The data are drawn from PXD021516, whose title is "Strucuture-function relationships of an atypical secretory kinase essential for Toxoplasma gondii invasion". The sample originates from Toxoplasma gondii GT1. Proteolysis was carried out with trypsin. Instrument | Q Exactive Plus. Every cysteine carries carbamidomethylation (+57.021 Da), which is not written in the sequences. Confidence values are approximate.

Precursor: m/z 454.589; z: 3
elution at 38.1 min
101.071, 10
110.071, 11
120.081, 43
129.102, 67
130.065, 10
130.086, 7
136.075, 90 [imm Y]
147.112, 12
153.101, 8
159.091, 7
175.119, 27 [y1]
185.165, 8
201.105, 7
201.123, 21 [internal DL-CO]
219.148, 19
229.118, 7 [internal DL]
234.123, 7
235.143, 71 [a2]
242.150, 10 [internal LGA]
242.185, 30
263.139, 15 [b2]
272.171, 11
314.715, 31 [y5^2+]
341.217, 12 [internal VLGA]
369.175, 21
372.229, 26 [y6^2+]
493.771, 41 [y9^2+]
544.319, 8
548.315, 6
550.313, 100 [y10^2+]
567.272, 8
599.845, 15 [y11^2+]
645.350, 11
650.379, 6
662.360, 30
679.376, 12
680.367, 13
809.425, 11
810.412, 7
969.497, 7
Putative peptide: YVLGADDLALRR
ID confidence: 0.99
Chemical formula: C60H100N18O18
Theoretical neutral mass: 1360.7463 Da
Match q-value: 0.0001
Protein's organism: Toxoplasma gondii
Precursor neutral mass: 1360.745 Da
Order not fixed by the main ion series: G4-D6, L8-R11